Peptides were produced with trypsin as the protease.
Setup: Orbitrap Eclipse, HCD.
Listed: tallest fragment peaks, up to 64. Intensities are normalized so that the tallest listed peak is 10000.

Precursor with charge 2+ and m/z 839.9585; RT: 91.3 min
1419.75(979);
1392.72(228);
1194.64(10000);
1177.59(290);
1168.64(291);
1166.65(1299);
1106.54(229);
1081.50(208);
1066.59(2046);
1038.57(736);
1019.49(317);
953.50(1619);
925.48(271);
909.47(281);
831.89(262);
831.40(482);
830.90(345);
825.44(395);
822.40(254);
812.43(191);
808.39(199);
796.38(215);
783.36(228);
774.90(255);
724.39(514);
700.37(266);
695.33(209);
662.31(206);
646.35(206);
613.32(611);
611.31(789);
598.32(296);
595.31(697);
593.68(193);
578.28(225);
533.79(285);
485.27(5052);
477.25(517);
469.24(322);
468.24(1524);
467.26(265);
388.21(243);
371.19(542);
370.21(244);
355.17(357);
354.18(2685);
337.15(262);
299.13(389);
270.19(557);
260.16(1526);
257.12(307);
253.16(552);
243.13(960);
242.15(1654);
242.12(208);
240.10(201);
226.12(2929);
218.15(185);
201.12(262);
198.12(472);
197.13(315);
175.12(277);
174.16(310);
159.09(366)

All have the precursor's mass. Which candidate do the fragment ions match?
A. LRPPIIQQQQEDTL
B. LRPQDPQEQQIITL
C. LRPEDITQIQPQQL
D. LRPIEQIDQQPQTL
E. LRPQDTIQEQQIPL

C; LRPEDITQIQPQQL. Count of matched b and y ions: 1 for A, 1 for B, 15 for C, 1 for D and 1 for E.

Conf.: 99%
Ions assigned:
260.16,y2
388.21,y3
485.27,y4
613.32,y5
270.19,b2
611.31,b5
724.39,b6
825.44,b7
953.50,b8
477.25,b8++
1066.59,b9
533.79,b9++
1194.64,b10
646.35,b11++
1419.75,b12
242.15,y2-H2O
243.13,y2-NH3
370.21,y3-H2O
371.19,y3-NH3
467.26,y4-H2O
468.24,y4-NH3
1392.72,y12-NH3
774.90,y13-NH3++
253.16,b2-NH3
198.12,internal QP-CO
226.12,internal QP
257.12,internal QQ
354.18,internal QPQ